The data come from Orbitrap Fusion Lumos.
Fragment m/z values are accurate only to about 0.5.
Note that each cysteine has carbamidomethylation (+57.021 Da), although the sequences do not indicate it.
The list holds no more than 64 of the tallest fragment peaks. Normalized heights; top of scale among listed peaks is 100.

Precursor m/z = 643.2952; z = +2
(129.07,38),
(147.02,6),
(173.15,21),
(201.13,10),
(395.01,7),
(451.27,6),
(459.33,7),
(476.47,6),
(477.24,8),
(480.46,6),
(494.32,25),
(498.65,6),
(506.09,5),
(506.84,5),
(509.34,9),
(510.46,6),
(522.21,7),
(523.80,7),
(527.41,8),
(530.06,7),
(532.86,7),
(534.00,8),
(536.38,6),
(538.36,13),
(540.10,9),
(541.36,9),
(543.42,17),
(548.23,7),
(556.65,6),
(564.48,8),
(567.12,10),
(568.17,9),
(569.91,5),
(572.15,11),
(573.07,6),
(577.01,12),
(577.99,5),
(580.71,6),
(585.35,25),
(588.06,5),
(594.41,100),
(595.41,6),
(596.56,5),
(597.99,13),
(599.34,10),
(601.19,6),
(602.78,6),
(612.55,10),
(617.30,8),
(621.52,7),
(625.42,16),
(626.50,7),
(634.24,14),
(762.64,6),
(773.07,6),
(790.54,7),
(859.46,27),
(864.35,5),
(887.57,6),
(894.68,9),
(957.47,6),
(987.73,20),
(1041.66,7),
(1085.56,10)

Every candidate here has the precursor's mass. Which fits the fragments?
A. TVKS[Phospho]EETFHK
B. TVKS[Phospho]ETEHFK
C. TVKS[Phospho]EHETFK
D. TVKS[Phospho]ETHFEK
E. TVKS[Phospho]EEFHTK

Best fit: C
Tally of matched b and y ions: 8 for A, 8 for B, 11 for C, 9 for D and 9 for E.

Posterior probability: 0.98
Marked peaks: y_1 +K 147.02, y_6 790.54, y_7 +S[Phospho] 957.47, y_8 +K 1085.56, y_8++ 543.42, b_2 +TV 201.13, b_5 +KS[Phospho]E 625.42, y_1-H2O 129.07, y_7-H3PO4 859.46, y_8-H3PO4 987.73, y_8-H3PO4++ 494.32, b_5-H3PO4 527.41, b_8-H3PO4 894.68, b_9-H3PO4 1041.66, a_2 173.15, parent-H3PO4++ 594.41, parent-H2O++ 634.24, b_5 13C 626.50